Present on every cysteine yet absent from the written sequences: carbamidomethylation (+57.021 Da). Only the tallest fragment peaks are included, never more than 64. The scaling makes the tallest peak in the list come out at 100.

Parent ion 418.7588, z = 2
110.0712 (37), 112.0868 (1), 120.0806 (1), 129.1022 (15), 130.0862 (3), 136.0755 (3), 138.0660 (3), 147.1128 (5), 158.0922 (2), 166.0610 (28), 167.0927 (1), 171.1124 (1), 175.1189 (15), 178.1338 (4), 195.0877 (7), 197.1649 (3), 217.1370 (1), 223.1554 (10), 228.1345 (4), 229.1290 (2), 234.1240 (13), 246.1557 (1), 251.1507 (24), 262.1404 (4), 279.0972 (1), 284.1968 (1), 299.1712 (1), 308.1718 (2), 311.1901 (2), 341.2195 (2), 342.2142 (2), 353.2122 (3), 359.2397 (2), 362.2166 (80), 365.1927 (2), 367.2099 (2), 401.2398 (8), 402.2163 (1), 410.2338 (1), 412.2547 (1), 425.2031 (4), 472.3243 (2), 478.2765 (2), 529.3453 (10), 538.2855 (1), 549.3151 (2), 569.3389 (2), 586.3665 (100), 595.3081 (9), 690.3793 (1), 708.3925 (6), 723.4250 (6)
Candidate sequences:
#1 IHGGILAR 0.99
Modifications: none
Elemental formula: C37H65N13O9
Theoretical neutral mass: 835.5028 Da
Error: +0.3 ppm
Intensity explained: 71%
Backbone bonds with an ion: 7 of 7
Stretches of unproven order: none
Fragment assignments:
* 110.0712 = Imm-H
* 112.0868 = Imm-R-NH3
* 158.0922 = y1-NH3
* 167.0927 = int. HG-CO
* 171.1124 = int. GI
* 175.1189 = y1
* 195.0877 = int. HG
* 223.1554 = a2
* 228.1345 = int. GGI
* 229.1290 = y2-NH3
* 246.1557 = y2
* 251.1507 = b2
* 284.1968 = int. GIL
* 308.1718 = b3
* 341.2195 = int. GGIL
* 342.2142 = y3-NH3
* 359.2397 = y3
* 362.2166 = y7(2+)
* 365.1927 = b4
* 472.3243 = y4
* 478.2765 = b5
* 529.3453 = y5
* 569.3389 = y6-NH3
* 586.3665 = y6
* 723.4250 = y7
Probable co-eluting peptide: KIGLYDK/2 at m/z 418.75, with y1 147.1128, y2 262.1404, y3 425.2031, y4 538.2855, y5 595.3081, b6 690.3793, y6 708.3925

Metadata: Proteolytic enzyme: trypsin. Instrument: Orbitrap Exploris 480, HCD.